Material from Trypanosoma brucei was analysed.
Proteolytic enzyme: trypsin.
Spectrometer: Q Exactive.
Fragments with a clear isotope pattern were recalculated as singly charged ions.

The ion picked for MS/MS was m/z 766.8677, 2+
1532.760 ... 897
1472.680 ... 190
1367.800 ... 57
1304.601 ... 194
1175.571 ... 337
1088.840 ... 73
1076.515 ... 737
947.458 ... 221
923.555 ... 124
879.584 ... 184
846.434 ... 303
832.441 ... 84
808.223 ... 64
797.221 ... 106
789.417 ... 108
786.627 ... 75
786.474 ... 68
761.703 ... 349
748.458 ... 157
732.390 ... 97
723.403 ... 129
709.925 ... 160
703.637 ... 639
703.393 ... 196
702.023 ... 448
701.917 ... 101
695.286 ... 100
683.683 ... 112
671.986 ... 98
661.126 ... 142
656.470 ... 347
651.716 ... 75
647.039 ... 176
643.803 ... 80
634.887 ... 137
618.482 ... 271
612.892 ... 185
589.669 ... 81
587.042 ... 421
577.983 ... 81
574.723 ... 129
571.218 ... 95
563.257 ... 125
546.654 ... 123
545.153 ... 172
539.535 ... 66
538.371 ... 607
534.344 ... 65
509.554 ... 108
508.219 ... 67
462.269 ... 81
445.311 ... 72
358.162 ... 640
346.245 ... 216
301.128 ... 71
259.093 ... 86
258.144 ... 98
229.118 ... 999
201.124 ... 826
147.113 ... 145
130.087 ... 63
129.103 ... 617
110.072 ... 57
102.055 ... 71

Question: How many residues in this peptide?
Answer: It has 13 residues.

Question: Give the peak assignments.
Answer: 147.113 [y1 +K]; 346.245 [y3 +KA]; 445.311 [y4 +V]; 703.393 [y6 +EE]; 832.441 [y7 +E]; 947.458 [y8 +D]; 1076.515 [y9 +E]; 1175.571 [y10 +V]; 1304.601 [y11 +E]; 229.118 [b2 +VE]; 358.162 [b3 +E]; 129.103 [y1-H2O]; 130.087 [y1-NH3]; 643.803 [y11-H2O++]; 201.124 [a2]; 102.055 [imm(E)]

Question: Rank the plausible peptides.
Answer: VEEVEDEEEVKAK [0.99]

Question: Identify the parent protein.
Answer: Nuclear migration protein nudC (Tb07.5F10.150, Q57UQ9), residues 76 to 88.

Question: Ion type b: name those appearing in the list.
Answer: b2 and b3.

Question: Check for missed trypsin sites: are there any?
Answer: Yes; the enzyme missed 1, after K11.